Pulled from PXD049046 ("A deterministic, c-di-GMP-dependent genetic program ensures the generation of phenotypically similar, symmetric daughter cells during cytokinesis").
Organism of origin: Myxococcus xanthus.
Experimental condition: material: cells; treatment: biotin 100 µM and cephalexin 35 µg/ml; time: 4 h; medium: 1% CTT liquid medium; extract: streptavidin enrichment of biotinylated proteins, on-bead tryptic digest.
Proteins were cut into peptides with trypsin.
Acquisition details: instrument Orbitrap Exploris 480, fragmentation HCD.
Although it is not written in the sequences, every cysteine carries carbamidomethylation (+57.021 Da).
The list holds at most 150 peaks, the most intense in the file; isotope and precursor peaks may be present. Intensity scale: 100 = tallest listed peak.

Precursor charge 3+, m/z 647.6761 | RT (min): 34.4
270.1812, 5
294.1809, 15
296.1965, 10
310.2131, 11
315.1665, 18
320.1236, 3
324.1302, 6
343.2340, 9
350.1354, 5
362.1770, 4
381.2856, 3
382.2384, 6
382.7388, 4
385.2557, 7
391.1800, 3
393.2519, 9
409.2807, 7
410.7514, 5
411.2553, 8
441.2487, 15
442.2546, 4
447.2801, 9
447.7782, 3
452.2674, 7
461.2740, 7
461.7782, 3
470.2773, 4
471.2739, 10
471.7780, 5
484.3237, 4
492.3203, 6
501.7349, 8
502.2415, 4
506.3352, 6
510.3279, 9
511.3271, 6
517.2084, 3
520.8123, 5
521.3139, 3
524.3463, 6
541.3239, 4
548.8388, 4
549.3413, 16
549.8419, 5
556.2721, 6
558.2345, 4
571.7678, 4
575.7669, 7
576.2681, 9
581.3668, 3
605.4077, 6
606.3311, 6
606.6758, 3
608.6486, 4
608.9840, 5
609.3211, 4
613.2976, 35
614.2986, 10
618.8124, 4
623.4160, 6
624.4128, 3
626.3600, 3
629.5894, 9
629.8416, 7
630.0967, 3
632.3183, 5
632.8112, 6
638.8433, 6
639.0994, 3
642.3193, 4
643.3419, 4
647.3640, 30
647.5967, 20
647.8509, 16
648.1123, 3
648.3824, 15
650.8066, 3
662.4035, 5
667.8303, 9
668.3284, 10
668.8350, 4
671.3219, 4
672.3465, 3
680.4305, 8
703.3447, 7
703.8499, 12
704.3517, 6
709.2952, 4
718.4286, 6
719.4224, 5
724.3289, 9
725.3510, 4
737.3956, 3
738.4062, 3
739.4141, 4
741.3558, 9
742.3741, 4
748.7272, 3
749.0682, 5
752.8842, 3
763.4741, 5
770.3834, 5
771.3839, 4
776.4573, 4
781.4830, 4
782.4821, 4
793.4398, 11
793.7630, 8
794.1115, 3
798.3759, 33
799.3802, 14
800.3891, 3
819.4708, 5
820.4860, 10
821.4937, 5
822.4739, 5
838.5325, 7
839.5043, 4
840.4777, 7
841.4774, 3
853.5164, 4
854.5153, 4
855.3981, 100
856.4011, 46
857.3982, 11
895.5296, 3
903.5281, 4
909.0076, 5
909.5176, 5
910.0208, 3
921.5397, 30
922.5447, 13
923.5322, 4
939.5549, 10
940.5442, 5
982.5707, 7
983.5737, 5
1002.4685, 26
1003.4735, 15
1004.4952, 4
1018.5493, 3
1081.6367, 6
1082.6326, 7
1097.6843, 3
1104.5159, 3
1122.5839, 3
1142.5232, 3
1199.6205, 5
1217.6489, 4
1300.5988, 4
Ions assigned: y2 (294.1809), b3 (296.1965), internal-PVL (310.2131), internal-GDF (320.1236), y6-18^2 (362.1770), a4 (381.2856), y7-17^2 (391.1800), b4 (409.2807), y3 (441.2487), y3 M+1 (442.2546), b5-18 (492.3203), y9^2 (501.7349), y9^2 M+1 (502.2415), b5 (510.3279), b5 M+1 (511.3271), internal-PVLTL (524.3463), y4 (556.2721), y11-18^2 (571.7678), internal-PVLTLG (581.3668), b6-18 (605.4077), y5 (613.2976), y5 M+1 (614.2986), b6 (623.4160), y13-18^2 (650.8066), b7 (680.4305), y6-17 (724.3289), y6 (741.3558), b8-18 (763.4741), b8 (781.4830), y7 (798.3759), y7 M+1 (799.3802), y7 M+2 (800.3891), b9-18 (820.4860), b9-18 M+1 (821.4937), y8 (855.3981), y8 M+1 (856.4011), y8 M+2 (857.3982), b10-18 (921.5397), b10-18 M+1 (922.5447), b10 (939.5549), y9 (1002.4685), y9 M+1 (1003.4735), y11-18 (1142.5232), y13-18 (1300.5988)
Sequences that fit:
1. VPVLTLGTGTFGGQGDFFK (confident)
Mods: none
Calculated monoisotopic mass: 1940.0044 Da
Mass error: +1.1 ppm
Matched intensity: 47%
Cleavages seen: 14 of 18
Precursor neutral mass: 1940.006 Da
Order taken from the database: V1-V3, G9-T10, F18-K19
Probable co-eluting peptide: AHDYALVHQDIAAVVEASRPVPVK, charge 4, m/z 647.10; its peaks: b3 (324.1302), y3 (343.2340), b7 (770.3834), y7 (782.4821), y9 (982.5707), y10 (1081.6367)